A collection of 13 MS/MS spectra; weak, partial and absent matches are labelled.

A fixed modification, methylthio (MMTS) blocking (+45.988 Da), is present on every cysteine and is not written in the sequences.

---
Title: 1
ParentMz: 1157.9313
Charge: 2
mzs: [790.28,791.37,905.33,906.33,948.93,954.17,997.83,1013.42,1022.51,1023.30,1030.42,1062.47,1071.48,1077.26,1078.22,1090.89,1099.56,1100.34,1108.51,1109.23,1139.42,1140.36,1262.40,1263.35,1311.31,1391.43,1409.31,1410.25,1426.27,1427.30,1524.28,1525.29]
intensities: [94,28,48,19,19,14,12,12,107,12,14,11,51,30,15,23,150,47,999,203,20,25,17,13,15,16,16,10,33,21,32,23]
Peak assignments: nothing assigned
Suggested sequence: no peptide assigned

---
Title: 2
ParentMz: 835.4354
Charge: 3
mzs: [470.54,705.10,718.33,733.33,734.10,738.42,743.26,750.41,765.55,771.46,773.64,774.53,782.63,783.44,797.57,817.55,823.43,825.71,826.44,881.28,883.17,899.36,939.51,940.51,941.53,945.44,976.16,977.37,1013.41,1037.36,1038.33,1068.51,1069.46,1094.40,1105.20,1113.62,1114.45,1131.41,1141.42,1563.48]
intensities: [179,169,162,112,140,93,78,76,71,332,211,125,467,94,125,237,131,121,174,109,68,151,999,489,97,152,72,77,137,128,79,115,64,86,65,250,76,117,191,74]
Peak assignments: nothing assigned
Suggested sequence: unassigned

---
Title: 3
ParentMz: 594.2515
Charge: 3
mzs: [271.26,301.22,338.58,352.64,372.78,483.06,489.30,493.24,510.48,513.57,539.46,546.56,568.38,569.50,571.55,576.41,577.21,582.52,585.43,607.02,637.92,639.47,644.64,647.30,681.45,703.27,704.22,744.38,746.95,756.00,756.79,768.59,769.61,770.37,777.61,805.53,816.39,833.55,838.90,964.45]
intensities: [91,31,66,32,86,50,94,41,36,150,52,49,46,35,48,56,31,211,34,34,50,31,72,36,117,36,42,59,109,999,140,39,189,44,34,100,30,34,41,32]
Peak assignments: y5 489.30, y7 647.30, y8 744.38, y8++ 372.78, y13++ 681.45, y14++ 756.00, y15++ 805.53, b3 271.26, b15++ 768.59, y14-H2O++ 746.95
Suggested sequence: NGVCPSHFCPSAGSVAR
Conf.: 95%

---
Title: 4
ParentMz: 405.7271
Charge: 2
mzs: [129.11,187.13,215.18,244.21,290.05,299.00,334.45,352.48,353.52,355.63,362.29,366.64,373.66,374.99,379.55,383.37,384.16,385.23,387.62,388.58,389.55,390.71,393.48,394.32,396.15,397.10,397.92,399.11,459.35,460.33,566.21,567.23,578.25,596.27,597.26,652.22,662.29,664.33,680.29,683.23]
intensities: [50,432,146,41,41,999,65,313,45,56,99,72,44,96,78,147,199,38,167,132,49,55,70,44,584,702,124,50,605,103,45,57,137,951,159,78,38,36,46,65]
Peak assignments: y3 362.29, y4 459.35, y5 596.27, y5++ 299.00, b2 215.18, b6 664.33, y1-H2O 129.11, a2 187.13, precursor-H2O++ 397.10, y4 isotope 460.33, y5 isotope 597.26
Suggested sequence: TIHPNTK
Conf.: 85%

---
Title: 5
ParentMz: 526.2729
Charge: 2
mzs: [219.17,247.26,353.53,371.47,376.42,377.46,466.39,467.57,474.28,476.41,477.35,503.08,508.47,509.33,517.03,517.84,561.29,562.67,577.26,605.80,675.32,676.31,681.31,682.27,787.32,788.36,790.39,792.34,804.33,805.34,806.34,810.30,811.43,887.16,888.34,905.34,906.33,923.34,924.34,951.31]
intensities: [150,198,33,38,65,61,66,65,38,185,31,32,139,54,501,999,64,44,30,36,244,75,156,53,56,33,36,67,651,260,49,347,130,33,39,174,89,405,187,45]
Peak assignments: y6 681.31, y7 810.30, y8 923.34, b7 790.39, b8 905.34, y5-NH3 577.26, y7-H2O 792.34, b8-NH3 888.34, precursor-H2O++ 517.03, y6 isotope 682.27, y7 isotope 811.43, b8 isotope 906.33, y8 isotope 924.34
Suggested sequence: KLESQGFDK
Conf.: 95%

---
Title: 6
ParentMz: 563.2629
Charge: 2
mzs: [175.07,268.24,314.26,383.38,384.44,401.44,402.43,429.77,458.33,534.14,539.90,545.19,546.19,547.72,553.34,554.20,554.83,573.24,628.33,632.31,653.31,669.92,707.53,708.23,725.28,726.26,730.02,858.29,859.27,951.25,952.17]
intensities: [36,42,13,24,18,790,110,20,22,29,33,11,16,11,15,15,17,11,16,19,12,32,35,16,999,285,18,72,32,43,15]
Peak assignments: y1 175.07, y3 401.44, y8 858.29, b2 268.24, b7 725.28, b9 951.25, y3-H2O 383.38, y3 isotope 402.43, b7 isotope 726.26, y8 isotope 859.27, b9 isotope 952.17
Suggested sequence: (pyro)-QRPGMGDPER
Conf.: 75%

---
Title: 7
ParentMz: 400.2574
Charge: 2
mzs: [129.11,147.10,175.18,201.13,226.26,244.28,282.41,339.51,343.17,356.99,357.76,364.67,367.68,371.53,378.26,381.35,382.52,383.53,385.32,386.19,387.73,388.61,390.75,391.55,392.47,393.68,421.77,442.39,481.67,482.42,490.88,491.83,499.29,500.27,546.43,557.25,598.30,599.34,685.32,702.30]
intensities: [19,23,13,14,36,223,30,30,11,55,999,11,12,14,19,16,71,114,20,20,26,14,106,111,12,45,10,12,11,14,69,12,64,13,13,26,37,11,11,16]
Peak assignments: nothing assigned
Suggested sequence: no peptide assigned

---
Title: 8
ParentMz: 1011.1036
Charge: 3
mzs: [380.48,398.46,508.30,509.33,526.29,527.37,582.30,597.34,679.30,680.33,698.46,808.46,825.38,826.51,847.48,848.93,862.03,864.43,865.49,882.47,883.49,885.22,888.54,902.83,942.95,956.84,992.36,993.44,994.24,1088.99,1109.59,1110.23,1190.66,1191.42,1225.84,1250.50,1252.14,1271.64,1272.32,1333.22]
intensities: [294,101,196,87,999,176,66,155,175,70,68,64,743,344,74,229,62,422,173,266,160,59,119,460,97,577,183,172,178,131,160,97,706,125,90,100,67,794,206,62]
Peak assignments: nothing assigned
Suggested sequence: unknown

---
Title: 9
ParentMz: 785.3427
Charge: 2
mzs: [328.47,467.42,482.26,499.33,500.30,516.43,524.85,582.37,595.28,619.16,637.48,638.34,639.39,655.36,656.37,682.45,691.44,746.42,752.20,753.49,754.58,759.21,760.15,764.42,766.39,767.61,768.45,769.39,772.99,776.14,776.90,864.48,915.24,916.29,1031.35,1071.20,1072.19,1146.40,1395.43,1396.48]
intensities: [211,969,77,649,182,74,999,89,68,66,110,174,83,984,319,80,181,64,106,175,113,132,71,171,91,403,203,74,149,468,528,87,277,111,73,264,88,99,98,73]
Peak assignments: y4 499.33, y5 655.36, y7++ 467.42, y8++ 524.85, y9++ 582.37, y11++ 691.44, b8 915.24, b9 1071.20, b12 1395.43, y4-NH3 482.26, y5-NH3 638.34, y6-NH3 753.49, y8-NH3 1031.35, y9-NH3 1146.40, y11-H2O++ 682.45, b6-H2O 619.16, precursor-H2O++ 776.14, y4 isotope 500.30, y5-NH3 isotope 639.39, y5 isotope 656.37, b8 isotope 916.29, b9 isotope 1072.19, b12 isotope 1396.48
Suggested sequence: GMSMDDYDRPNIR
Conf.: 99%

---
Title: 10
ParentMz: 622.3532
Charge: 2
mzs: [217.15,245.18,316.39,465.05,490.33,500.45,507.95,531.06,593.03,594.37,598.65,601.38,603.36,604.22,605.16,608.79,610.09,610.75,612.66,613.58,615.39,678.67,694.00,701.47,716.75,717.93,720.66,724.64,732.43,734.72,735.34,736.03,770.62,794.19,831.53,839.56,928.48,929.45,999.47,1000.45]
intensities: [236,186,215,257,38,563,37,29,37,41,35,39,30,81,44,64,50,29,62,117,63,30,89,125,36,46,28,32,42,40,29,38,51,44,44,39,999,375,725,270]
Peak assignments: nothing assigned
Suggested sequence: unknown

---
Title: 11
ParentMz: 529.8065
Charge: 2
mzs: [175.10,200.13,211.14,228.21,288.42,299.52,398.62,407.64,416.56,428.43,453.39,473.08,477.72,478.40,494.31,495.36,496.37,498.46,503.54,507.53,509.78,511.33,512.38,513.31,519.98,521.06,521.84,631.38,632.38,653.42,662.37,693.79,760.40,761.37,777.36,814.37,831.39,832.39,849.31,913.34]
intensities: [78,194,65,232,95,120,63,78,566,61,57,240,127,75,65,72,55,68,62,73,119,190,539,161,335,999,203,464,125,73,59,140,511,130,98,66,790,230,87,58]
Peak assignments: y1 175.10, y6 631.38, y7 760.40, y8 831.39, b2 228.21, b4 428.43, y8-NH3 814.37, b2-NH3 211.14, b5-H2O 511.33, a2 200.13, y8++ or y3 416.56, y4 or y9++ 473.08, precursor-H2O++ 521.06, y6 isotope 632.38, y7 isotope 761.37, y8 isotope 832.39
Suggested sequence: NLAETGGLKR
Conf.: 65%

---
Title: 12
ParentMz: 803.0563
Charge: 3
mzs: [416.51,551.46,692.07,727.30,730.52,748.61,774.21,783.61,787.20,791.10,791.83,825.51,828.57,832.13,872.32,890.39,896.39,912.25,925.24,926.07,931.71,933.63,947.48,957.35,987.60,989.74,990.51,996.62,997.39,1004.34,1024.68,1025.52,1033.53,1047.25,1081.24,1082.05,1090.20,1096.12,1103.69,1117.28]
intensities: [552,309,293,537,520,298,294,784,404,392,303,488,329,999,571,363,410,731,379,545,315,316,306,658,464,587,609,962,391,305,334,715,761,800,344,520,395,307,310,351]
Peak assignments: y4 416.51, y7 825.51, y8 912.25, y9 1025.52, b13++ 692.07, b14++ 748.61, b15++ 791.83, b18++ 996.62, b21++ 1117.28
Suggested sequence: DSHILEAVGTTEELSCFLGLAR
Conf.: 85%

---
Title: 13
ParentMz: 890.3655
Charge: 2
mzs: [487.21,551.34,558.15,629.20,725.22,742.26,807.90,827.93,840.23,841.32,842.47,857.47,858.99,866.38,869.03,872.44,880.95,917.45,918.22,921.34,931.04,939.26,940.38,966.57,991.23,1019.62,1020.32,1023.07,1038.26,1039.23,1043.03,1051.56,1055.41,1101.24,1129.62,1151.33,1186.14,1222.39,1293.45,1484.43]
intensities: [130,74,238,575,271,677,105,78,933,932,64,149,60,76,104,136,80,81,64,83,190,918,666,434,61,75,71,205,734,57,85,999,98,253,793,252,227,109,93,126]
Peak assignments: nothing assigned
Suggested sequence: none found

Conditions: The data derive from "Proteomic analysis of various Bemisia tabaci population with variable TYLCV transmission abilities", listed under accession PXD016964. The sample material stems from Bemisia tabaci. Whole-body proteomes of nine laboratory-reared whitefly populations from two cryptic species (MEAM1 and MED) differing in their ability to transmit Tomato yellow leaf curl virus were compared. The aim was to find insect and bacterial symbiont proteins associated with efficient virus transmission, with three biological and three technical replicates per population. Recorded for this sample: material: whole adult insects; medium: cotton seedlings. Enzymatic digestion was performed using trypsin. Instrument used: LTQ Orbitrap Velos. Fragment tolerance: 0.5 m/z.